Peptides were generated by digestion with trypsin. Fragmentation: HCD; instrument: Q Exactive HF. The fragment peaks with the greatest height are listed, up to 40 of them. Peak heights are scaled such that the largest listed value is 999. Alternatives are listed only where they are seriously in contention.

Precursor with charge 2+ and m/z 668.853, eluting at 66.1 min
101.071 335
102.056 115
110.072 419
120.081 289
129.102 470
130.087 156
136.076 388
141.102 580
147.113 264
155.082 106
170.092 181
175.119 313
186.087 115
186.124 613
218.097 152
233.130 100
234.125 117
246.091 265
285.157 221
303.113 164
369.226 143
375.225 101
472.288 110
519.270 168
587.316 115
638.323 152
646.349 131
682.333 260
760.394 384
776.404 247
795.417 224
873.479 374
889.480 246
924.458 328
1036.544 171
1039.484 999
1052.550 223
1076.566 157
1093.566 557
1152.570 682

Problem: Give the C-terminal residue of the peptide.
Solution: It is lysine (K).

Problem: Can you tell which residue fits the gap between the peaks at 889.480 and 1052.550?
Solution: gap=163.070; residue=tyrosine (Y); residue mass=163.063

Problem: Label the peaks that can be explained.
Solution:
y1	147.113
y3	375.225
y6	776.404
y7	889.480
y8	1052.550
b3	285.157
y1-NH3	130.087
a2	129.102
Q immonium	101.071
E immonium	102.056
Y immonium	136.076

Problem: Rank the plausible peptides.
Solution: VGQYLNC[+71.0371]IVEK
How sure: 99%

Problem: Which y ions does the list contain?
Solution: y1, y3, y6, y7 and y8.